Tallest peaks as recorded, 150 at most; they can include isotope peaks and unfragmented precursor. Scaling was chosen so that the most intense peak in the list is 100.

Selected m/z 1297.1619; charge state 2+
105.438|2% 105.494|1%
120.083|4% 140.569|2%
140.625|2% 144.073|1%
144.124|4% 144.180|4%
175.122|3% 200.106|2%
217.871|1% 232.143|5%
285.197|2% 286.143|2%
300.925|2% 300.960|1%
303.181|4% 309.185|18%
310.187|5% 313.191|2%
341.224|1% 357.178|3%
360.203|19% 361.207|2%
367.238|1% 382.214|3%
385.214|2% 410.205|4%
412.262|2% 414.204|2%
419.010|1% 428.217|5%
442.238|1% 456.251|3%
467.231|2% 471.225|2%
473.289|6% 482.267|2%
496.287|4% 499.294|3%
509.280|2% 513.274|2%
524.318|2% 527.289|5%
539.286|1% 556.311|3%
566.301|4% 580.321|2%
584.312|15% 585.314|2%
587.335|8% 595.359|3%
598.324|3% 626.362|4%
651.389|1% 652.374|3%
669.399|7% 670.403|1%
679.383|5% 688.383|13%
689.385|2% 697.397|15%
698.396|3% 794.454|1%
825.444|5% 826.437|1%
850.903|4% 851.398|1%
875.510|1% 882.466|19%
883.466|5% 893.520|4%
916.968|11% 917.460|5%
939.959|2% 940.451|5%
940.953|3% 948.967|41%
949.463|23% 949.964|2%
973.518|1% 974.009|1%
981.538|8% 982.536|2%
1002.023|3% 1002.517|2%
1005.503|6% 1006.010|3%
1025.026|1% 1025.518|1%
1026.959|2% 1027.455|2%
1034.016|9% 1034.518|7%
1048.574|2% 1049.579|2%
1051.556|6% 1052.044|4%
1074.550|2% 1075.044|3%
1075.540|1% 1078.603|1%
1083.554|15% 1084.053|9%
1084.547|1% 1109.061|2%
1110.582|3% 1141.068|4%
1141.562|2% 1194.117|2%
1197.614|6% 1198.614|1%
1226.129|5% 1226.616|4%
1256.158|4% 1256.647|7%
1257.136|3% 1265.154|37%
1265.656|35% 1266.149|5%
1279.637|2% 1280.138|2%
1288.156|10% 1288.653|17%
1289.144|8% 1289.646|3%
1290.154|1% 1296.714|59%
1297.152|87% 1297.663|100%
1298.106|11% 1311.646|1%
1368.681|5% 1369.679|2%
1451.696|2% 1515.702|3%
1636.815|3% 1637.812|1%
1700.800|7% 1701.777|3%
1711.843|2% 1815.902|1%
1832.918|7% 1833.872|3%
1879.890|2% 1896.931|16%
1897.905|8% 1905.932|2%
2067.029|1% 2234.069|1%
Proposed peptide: AAGLDVGLPVGQM(+15.99)GNSEVGHTNIGAGR
Probability correct: 99%
Share of listed intensity explained: 76% | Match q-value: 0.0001 | Protein's organism: Carnobacterium maltaromaticum | Order not shown by the fragments: G11-Q12
Fragment matches: 175.122 y1 | 200.106 b3 | 232.143 y2 | 285.197 a4 | 286.143 internal-GLD | 303.181 y3 | 313.191 b4 | 360.203 y4 | 361.207 y4 13C | 367.238 internal-VGLP | 382.214 internal-PVGQ | 385.214 internal-GLDV | 410.205 b5-H2O | 428.217 b5 | 473.289 y5 | 499.294 a6 | 509.280 b6-H2O | 527.289 b6 | 566.301 b7-H2O | 584.312 b7 | 585.314 b7 13C | 587.335 y6 | 669.399 a8 | 670.403 a8 13C | 679.383 b8-H2O | 688.383 y7 | 689.385 y7 13C | 697.397 b8 | 698.396 b8 13C | 794.454 b9 | 825.444 y8 | 850.903 y17++ | 851.398 y17++ 13C | 875.510 b10-H2O | 882.466 y9 | 883.466 y9 13C | 893.520 b10 | 916.968 y19-CH4SO++ | 939.959 y19-H2O++ | 940.451 y19-NH3++ | 940.953 y19-NH3++ 13C | 948.967 y19++ | 949.463 y19++ 13C | 949.964 y19++ 13C2 | 981.538 y10 | 982.536 y10 13C | 1002.023 y21-CH4SO++ | 1002.517 y21-CH4SO++ 13C | 1005.503 y20++ | 1006.010 y20++ 13C | 1034.016 y21++ | 1034.518 y21++ 13C | 1051.556 y22-CH4SO++ | 1074.550 y22-H2O++ | 1075.044 y22-NH3++ | 1075.540 y22-NH3++ 13C | 1078.603 b12 | 1083.554 y22++ | 1084.053 y22++ 13C | 1084.547 y22++ 13C2 | 1109.061 y23-CH4SO++ | 1110.582 y11 | 1141.068 y23++ | 1141.562 y23++ 13C | 1194.117 y25-CH4SO++ | 1197.614 y12 | 1198.614 y12 13C | 1226.129 y25++ | 1265.154 precursor-CH4SO++ | 1265.656 precursor-CH4SO++ 13C | 1266.149 precursor-CH4SO++ 13C2 | 1288.156 precursor-H2O++ | 1288.653 precursor-NH3++ | 1289.144 precursor-NH3++ 13C | 1289.646 precursor-NH3++ 13C2 | 1290.154 precursor-NH3++ 13C3 | 1297.152 precursor++ | 1297.663 precursor++ 13C | 1311.646 y13 | 1368.681 y14 | 1369.679 y14 13C | 1700.800 y17 | 1711.843 b18 | 1832.918 y19-CH4SO | 1879.890 y19-NH3 | 1896.931 y19 | 1905.932 b20 | 2067.029 y21

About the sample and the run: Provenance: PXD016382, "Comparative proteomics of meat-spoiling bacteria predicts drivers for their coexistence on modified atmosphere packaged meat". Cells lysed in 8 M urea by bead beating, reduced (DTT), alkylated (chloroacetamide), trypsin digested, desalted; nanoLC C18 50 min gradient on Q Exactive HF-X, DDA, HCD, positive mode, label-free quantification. Sample details: material: bacterial cells; medium: meat simulation medium; time: exponential growth phase. Enzymatic digestion was performed using trypsin. Spectra were recorded on Q Exactive HF-X using HCD fragmentation.